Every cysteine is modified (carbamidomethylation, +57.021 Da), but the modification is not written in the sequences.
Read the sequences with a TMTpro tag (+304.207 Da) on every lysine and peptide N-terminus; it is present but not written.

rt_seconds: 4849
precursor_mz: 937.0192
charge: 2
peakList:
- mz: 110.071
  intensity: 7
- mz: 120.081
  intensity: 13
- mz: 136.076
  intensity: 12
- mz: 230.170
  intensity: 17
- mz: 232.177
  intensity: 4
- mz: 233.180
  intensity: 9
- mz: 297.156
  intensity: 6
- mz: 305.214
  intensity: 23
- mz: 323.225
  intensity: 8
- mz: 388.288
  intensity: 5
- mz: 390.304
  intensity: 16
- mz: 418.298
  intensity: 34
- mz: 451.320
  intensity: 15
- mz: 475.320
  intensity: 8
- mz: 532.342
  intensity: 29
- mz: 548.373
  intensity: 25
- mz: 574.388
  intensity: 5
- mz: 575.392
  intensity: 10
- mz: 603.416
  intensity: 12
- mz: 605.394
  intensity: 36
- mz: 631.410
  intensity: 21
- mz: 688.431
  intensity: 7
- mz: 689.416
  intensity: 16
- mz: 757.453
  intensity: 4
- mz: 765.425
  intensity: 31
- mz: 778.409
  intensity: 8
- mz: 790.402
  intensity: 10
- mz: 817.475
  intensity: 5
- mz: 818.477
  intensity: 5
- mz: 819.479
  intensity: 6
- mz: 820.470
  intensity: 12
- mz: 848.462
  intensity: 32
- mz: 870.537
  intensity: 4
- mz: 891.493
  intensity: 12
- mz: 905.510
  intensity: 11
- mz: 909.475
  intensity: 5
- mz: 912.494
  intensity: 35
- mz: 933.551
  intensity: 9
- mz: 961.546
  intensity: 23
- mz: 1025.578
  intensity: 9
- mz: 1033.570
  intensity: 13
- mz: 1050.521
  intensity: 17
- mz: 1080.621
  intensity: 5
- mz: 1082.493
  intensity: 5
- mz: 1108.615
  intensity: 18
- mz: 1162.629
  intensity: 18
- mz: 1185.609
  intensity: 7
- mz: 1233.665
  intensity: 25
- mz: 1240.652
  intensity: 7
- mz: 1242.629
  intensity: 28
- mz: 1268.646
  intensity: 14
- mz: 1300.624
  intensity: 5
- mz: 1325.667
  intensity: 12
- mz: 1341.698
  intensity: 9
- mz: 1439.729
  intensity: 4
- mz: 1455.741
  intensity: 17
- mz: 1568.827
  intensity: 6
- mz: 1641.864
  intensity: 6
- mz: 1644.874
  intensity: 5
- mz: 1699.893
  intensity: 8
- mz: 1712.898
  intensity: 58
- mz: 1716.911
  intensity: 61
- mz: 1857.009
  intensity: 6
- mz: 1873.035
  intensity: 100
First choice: INVGCIFCGPK
ID confidence: very strong, 99%
Mods: only the fixed ones; Chemical formula: C71[13C]14H139N17[15N]4O21S2; Precursor mass error: -0.5 ppm; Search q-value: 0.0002; From protein: HBS1-like protein (Hbs1l, Q6AXM7); Position in protein: 557-567; Precursor neutral mass: 1872.024 Da
Assignments:
ion	m/z
y1	451.320
y2	548.373
y3	605.394
y4	765.425
y5	912.494
y6	1025.578
y7	1185.609
y8	1242.629
y9	1341.698
y10	1455.741
b1	418.298
b2	532.342
b3	631.410
b4	688.431
b5	848.462
b6	961.546
b7	1108.615
b8	1268.646
b9	1325.667
a1	390.304
a3	603.416
a5	820.470
a6	933.551
a7	1080.621
a8	1240.652
prec	1873.035
immonium F	120.081
cleaved tag	305.214

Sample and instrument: Species of origin: Rattus norvegicus. Sample details: material: hippocampus; time: young adult (8 weeks old at start); tmt mix: ethanol gavage and water gavage rats; fraction: 22. Peptides were generated by digestion with trypsin. The instrument in this experiment was Q Exactive HF.